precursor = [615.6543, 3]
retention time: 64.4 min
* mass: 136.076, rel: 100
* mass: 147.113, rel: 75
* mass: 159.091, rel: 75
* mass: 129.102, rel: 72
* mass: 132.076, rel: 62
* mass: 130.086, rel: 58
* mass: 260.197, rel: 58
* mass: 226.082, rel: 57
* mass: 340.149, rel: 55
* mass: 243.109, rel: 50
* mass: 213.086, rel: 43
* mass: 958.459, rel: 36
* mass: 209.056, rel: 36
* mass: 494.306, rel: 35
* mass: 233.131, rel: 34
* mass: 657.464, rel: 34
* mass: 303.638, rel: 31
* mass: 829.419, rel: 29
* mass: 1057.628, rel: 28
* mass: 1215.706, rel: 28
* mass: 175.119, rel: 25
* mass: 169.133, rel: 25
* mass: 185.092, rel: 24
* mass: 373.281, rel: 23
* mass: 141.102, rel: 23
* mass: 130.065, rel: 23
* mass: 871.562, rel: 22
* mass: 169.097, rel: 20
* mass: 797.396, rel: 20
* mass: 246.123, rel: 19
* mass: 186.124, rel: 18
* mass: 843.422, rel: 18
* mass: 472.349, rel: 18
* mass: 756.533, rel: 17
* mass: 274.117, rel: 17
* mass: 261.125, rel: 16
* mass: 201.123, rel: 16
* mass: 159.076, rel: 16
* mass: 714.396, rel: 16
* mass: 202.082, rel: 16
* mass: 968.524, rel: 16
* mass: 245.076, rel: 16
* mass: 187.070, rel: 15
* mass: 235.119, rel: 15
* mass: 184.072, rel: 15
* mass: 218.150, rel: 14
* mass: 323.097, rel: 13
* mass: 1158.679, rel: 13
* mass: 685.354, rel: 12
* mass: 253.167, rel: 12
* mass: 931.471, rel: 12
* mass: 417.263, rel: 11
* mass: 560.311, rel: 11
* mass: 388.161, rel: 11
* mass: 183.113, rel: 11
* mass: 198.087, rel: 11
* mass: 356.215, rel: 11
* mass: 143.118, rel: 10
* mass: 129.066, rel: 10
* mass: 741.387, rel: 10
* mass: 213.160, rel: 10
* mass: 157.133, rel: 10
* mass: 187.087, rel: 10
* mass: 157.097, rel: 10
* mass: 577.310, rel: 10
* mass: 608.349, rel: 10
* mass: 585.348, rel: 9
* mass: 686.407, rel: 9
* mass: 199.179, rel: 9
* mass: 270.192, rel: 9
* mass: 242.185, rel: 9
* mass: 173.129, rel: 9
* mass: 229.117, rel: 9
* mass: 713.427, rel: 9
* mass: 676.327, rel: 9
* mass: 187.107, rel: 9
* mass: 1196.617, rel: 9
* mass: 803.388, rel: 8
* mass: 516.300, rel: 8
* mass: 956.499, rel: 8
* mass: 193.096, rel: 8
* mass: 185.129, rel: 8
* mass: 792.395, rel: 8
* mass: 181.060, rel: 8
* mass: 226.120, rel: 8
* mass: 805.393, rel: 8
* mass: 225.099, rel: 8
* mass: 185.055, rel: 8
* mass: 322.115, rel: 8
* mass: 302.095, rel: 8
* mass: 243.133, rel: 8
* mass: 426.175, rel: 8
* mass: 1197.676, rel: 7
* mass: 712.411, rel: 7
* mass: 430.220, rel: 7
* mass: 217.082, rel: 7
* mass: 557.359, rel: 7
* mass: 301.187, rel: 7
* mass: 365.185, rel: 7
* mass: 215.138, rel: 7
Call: NQNSWGTGEDVK[+57.0215]VILK, fairly confident, 90%
Modifications: carbamidomethylation on K12; Formula: C80H129N23O27; Precursor mass error: -1.0 ppm; Explained intensity: 35%; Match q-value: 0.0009; Protein match: Lamin-B1 (LMNB1, P20700); Location: 517-532; Protein's organism: Homo sapiens; Measured neutral mass: 1843.941 Da
Identified fragments: 147.113 [y1] | 159.091 [immonium W] | 129.102 [y1-18] | 130.086 [y1-17] | 260.197 [y2] | 226.082 [b2-17] | 243.109 [b2] | 657.464 [y5] | 1057.628 [y9] | 1215.706 [y11] | 373.281 [y3] | 871.562 [y7] | 472.349 [y4] | 756.533 [y6] | 1158.679 [y10] | 388.161 [internal NSW] | 608.349 [y11^2+] | 242.185 [y2-18] | 225.099 [b2-18] | 302.095 [internal GED] | 426.175 [b4-18] | 1197.676 [y11-18]

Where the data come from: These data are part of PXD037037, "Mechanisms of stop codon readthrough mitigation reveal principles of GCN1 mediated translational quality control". Organisms in this study: Caenorhabditis elegans and Homo sapiens. Digestion: trypsin. Instrument: Q Exactive HF; fragmentation: HCD.